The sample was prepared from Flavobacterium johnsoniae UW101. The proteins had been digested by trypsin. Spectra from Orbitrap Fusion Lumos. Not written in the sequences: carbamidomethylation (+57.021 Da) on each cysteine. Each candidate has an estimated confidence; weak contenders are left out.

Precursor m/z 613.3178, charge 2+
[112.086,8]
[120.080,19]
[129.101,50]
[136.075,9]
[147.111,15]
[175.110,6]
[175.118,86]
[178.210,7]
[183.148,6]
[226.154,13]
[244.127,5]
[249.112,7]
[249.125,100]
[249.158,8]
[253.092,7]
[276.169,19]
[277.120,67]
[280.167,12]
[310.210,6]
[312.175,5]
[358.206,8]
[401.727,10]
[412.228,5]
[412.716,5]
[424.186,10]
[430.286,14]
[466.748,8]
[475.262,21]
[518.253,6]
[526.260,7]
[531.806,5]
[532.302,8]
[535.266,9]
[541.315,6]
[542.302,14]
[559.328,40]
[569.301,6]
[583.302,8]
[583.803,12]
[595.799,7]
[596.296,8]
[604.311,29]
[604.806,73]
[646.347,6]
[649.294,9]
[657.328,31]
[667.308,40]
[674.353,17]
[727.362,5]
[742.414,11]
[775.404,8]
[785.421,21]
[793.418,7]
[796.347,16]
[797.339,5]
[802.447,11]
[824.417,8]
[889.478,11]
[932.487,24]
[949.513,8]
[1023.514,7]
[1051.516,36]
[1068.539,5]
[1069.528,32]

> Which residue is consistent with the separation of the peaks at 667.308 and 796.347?
Spacing 129.039 -> glutamate (E), residue mass 129.043.

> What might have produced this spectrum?
1. M[+31.9898]LFKDEVRR, probability 0.90

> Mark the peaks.
249.125 a2+, 175.118 y1+, 604.806 prec-NH3++, 277.120 b2+, 559.328 y4+, 667.308 b5+, 1051.516 b8+, 657.328 y5-NH3+, 604.311 prec-H2O++, 932.487 y7-NH3+, 475.262 y7++, 785.421 y6-NH3+, 276.169 int(FK), 120.080 imm(F), 674.353 y5+, 796.347 b6+, 542.302 y4-NH3+, 430.286 y3+, 280.167 y4++, 802.447 y6+, 401.727 y6++, 424.186 b3+, 649.294 b5-H2O+, 949.513 y7+, 466.748 y7-NH3++, 112.086 imm(R-NH3), 526.260 b8++, 541.315 y4-H2O+, 244.127 int(KD), 531.806 y8++